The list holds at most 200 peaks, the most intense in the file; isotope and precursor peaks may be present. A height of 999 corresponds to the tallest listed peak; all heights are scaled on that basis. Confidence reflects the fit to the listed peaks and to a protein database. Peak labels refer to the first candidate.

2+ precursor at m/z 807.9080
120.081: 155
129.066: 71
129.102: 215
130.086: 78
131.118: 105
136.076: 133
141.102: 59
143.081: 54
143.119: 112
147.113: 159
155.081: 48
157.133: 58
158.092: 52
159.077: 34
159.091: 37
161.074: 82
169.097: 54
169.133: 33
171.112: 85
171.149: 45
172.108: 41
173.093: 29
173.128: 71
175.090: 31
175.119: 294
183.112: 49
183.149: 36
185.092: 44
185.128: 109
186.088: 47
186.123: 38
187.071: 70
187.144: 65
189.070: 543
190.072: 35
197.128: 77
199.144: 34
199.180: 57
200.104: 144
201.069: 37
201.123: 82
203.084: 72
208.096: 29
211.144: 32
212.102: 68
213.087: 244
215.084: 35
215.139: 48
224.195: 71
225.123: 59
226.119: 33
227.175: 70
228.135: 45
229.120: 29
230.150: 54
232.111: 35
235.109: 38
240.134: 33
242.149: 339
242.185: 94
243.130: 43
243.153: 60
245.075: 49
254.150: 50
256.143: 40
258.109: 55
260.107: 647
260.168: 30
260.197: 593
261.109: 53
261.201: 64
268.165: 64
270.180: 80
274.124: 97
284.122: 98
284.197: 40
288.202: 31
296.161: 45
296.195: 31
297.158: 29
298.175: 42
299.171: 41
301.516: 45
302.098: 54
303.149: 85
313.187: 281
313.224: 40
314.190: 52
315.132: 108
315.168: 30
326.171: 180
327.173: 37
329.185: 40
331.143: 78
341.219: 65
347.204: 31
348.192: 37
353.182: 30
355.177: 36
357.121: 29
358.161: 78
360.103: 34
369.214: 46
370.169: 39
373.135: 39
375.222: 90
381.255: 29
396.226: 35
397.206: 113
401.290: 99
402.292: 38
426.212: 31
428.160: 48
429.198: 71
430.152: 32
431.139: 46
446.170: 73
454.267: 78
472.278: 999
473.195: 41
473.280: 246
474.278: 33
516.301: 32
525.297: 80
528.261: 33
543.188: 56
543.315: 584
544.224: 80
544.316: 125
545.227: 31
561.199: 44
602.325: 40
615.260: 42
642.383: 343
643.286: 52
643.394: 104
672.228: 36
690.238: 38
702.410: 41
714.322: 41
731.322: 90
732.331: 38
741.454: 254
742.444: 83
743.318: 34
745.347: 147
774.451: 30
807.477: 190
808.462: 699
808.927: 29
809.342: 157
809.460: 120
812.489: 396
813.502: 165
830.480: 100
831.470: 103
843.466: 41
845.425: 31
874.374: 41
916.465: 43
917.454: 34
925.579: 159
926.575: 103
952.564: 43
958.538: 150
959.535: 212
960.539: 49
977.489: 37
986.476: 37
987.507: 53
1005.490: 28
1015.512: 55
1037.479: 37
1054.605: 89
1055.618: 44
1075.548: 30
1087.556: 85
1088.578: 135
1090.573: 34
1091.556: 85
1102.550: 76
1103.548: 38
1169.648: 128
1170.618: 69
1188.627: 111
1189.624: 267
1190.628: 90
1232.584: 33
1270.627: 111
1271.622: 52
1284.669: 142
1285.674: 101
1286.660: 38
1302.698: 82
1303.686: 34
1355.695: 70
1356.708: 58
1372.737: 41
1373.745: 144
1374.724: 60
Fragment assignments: 147.113 y1 +K; 260.197 y2 +L; 375.222 y3 +D; 472.278 y4 +P; 543.315 y5 +A; 642.383 y6 +V; 741.454 y7 +V; 812.489 y8 +A; 925.579 y9 +L; 1169.648 y11 +DE; 1284.669 y12 +D; 1355.695 y13 +A; 189.070 b2 +MG; 260.107 b3 +A; 331.143 b4 +A; 446.170 b5 +D; 561.199 b6 +D; 690.238 b7 +E; 129.102 y1-H2O; 130.086 y1-NH3; 242.185 y2-H2O; 454.267 y4-H2O; 428.160 b5-H2O; 543.188 b6-H2O; 672.228 b7-H2O; 161.074 a2; 232.111 a3; 303.149 a4; 129.066 int(GA); 141.102 int(AP-CO); 143.081 int(AA); 143.119 int(AV-CO); 157.133 int(LA-CO); 159.077 int(AD-CO); 169.097 int(AP); 171.112 int(AV); 171.149 int(VV-CO); 185.092 int(PD-CO); 185.128 int(LA); 187.071 int(AD); 199.144 int(VV); 200.104 int(GAA); 201.123 int(DL-CO); 213.087 int(PD); 229.120 int(DL); 245.075 int(DE); 258.109 int(AAD); 268.165 int(VAP); 270.180 int(AVV); 284.122 int(APD); 284.197 int(LAV); 302.098 int(ADD); 315.132 int(GAAD); 326.171 int(PDL); 341.219 int(AVVA); 358.161 int(DEL); 360.103 int(DDE); 373.135 int(AADD); 397.206 int(APDL); 429.198 int(DELA); 431.139 int(ADDE); 190.072 b2 13C; 261.109 b3 13C; 261.201 y2 13C; 327.173 int(PDL) 13C; 473.280 y4 13C; 544.316 y5 13C; 926.575 y9 13C; 1285.674 y12 13C; 1356.708 y13 13C
Proposed sequence: MGAADDELAVVAPDLK (99%)
PTMs: none | Precursor mass error: +2.7 ppm | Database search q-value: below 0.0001

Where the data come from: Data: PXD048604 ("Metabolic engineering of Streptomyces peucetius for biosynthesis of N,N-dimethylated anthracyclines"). Species: Streptomyces peucetius subsp. caesius. Proteins were subjected to digestion with trypsin. Spectra were recorded on Q Exactive HF using HCD fragmentation.